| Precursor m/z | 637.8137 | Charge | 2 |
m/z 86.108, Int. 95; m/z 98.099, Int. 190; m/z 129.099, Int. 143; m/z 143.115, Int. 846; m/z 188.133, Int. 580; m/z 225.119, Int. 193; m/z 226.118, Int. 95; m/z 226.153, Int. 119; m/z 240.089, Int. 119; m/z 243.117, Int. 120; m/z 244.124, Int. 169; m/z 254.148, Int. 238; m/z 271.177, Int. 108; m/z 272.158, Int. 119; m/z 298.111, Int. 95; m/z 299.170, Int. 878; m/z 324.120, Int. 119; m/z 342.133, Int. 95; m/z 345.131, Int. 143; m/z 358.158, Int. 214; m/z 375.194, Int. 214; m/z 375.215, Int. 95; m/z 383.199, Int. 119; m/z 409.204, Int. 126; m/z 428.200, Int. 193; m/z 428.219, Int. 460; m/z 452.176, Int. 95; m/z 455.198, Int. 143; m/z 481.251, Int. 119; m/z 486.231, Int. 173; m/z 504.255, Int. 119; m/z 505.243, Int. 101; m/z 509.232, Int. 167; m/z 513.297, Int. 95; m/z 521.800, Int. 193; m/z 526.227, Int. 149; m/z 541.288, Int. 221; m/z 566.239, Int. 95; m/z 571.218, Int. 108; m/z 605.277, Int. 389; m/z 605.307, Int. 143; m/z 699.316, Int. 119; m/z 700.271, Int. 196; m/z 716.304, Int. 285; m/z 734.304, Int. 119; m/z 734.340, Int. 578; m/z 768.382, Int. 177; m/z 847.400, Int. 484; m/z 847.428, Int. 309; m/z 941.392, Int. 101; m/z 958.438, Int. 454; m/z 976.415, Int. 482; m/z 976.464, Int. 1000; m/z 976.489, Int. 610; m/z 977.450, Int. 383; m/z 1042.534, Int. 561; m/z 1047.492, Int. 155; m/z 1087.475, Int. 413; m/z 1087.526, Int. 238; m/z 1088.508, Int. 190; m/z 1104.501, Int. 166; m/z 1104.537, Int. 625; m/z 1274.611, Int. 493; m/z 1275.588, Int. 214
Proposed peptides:
* [+57.0215]-IQEIETENNK: 0.90
Modified residues: carbamidomethylation on the N-terminus
Monoisotopic mass: 1273.6150 Da
Bond coverage: 6 of 9
Observed mass: 1273.613 Da
Peak labels:
m/z 86.108, Int. 95 <?>; m/z 98.099, Int. 190 <?>; m/z 129.099, Int. 143 <?>; m/z 143.115, Int. 846 <?>; m/z 188.133, Int. 580 <?>; m/z 225.119, Int. 193 <?>; m/z 226.118, Int. 95 <?>; m/z 226.153, Int. 119 <?>; m/z 240.089, Int. 119 <?>; m/z 243.117, Int. 120 <?>; m/z 244.124, Int. 169 <?>; m/z 254.148, Int. 238 <?>; m/z 271.177, Int. 108 <a2>; m/z 272.158, Int. 119 <?>; m/z 298.111, Int. 95 <?>; m/z 299.170, Int. 878 <b2>; m/z 324.120, Int. 119 <?>; m/z 342.133, Int. 95 <?>; m/z 345.131, Int. 143 <?>; m/z 358.158, Int. 214 <?>; m/z 375.194, Int. 214 <y3>; m/z 375.215, Int. 95 <?>; m/z 383.199, Int. 119 <?>; m/z 409.204, Int. 126 <?>; m/z 428.200, Int. 193 <?>; m/z 428.219, Int. 460 <b3>; m/z 452.176, Int. 95 <?>; m/z 455.198, Int. 143 <?>; m/z 481.251, Int. 119 <?>; m/z 486.231, Int. 173 <y4-H2O>; m/z 504.255, Int. 119 <?>; m/z 505.243, Int. 101 <?>; m/z 509.232, Int. 167 <?>; m/z 513.297, Int. 95 <?>; m/z 521.800, Int. 193 <?>; m/z 526.227, Int. 149 <?>; m/z 541.288, Int. 221 <b4>; m/z 566.239, Int. 95 <?>; m/z 571.218, Int. 108 <?>; m/z 605.277, Int. 389 <y5>; m/z 605.307, Int. 143 <?>; m/z 699.316, Int. 119 <?>; m/z 700.271, Int. 196 <?>; m/z 716.304, Int. 285 <?>; m/z 734.304, Int. 119 <?>; m/z 734.340, Int. 578 <y6>; m/z 768.382, Int. 177 <?>; m/z 847.400, Int. 484 <?>; m/z 847.428, Int. 309 <y7>; m/z 941.392, Int. 101 <?>; m/z 958.438, Int. 454 <y8-H2O>; m/z 976.415, Int. 482 <?>; m/z 976.464, Int. 1000 <y8>; m/z 976.489, Int. 610 <?>; m/z 977.450, Int. 383 <?>; m/z 1042.534, Int. 561 <?>; m/z 1047.492, Int. 155 <?>; m/z 1087.475, Int. 413 <y9-NH3>; m/z 1087.526, Int. 238 <?>; m/z 1088.508, Int. 190 <?>; m/z 1104.501, Int. 166 <y9>; m/z 1104.537, Int. 625 <?>; m/z 1274.611, Int. 493 <precursor>; m/z 1275.588, Int. 214 <?>

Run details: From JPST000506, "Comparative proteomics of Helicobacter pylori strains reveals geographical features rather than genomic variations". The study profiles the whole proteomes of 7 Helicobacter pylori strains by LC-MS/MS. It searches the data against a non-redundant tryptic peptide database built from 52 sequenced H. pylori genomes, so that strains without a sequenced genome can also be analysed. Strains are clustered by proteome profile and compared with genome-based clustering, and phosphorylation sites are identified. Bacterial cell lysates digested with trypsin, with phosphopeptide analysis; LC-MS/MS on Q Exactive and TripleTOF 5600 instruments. The sample: organism: Helicobacter pylori. Digestion enzyme: trypsin.